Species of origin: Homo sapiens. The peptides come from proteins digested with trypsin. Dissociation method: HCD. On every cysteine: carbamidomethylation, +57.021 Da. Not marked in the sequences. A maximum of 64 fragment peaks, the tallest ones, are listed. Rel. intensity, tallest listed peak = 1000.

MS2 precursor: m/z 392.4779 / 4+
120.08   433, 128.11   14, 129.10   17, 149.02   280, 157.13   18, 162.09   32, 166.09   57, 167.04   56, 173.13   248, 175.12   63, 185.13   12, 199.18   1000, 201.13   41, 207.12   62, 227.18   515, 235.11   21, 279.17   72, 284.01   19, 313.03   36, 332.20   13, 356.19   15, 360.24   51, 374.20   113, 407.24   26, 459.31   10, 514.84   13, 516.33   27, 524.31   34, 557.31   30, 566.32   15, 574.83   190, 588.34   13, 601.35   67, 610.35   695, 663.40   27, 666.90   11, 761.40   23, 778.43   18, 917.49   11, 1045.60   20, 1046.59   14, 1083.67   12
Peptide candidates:
1) FSIATLRDFGVGKR, 99%
Calculated mass: 1565.8678 Da
Precursor mass error: +9.4 ppm
Explained intensity: 48%
Observed mass: 1565.882 Da
Matched peaks:
  610.35 y11++
  120.08 immonium F
  173.13 internal SI-CO
  574.83 y10++
  601.35 y11-H2O++
  175.12 y1
  207.12 a2
  360.24 y3
  201.13 internal SI
  524.31 y9++
  663.40 y6
  516.33 y5
  407.24 y11+++
  761.40 y7-NH3
  235.11 b2
  157.13 internal IA-CO
  778.43 y7
  566.32 y10-NH3++
  332.20 y6++
  185.13 internal IA
  917.49 y8-NH3
  666.90 y12++
  459.31 y4